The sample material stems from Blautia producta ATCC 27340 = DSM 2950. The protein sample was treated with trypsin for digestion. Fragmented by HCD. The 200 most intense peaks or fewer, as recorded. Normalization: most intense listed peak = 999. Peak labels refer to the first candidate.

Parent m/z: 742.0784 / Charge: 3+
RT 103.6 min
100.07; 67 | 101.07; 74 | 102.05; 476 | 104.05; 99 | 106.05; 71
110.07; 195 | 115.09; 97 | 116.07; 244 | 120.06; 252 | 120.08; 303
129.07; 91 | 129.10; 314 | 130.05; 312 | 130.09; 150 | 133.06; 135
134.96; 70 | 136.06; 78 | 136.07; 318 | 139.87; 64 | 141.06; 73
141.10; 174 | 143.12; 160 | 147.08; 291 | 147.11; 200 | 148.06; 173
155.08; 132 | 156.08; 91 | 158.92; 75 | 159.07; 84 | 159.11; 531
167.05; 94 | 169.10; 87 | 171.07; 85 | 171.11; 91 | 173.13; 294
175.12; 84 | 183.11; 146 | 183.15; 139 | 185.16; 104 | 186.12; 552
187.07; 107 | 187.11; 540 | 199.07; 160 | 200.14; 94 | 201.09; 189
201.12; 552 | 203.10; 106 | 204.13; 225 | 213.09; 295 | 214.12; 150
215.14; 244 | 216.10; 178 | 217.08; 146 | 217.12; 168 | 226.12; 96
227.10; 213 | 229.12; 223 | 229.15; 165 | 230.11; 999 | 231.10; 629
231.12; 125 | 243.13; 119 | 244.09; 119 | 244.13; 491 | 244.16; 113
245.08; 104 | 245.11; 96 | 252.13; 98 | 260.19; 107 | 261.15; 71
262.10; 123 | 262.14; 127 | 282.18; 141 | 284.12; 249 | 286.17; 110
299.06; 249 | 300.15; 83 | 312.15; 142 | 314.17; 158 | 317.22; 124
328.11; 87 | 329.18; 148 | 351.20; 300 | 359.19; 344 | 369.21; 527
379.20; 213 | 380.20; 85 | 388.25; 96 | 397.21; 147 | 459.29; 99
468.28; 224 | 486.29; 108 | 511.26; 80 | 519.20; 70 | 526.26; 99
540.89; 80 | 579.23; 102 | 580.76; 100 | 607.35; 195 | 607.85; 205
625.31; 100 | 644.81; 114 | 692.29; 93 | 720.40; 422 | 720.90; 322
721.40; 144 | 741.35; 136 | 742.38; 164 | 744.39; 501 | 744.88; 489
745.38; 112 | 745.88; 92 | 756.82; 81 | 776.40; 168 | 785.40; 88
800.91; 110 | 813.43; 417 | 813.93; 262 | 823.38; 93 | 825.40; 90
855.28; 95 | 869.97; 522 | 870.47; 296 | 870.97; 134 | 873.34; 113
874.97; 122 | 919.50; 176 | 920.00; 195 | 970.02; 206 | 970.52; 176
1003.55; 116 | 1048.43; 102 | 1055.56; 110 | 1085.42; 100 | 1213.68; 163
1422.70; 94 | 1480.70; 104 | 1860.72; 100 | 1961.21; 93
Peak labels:
147.11,y1 +K
204.13,y2 +G
317.22,y3 +I
159.11,y3++
388.25,y4 +A
459.29,y5 +A
1003.55,y10
1213.68,y12 +PL
607.35,y12++
720.40,y14++ +PE
813.43,y16++ +GE
869.97,y17++ +I
919.50,y18++ +V
970.02,y19++ +T
187.11,b2 +SV
286.17,b3 +V
486.29,b5 +TV
129.10,y1-H2O
130.09,y1-NH3
186.12,y2-H2O
776.40,y15-NH3++
169.10,b2-H2O
369.21,b4-H2O
468.28,b5-H2O
284.12,internal GEP
300.15,internal IGE
397.21,internal IGEP
102.05,Imm-E
104.05,Imm-M
607.85,y12++ isotope
720.90,y14++ isotope
721.40,y14++ 2nd isotope
813.93,y16++ isotope
870.47,y17++ isotope
870.97,y17++ 2nd isotope
920.00,y18++ isotope
970.52,y19++ isotope
ID: SVVTVIGEPEPLKDAMVAAIGK
Confidence in the match: 0.99
Competing matches: none found
Modified residues: none | Error: -2.3 ppm | Share of listed intensity explained: 35% | Cleavages seen: 13 of 21 | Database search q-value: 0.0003 | Protein's organism: Blautia producta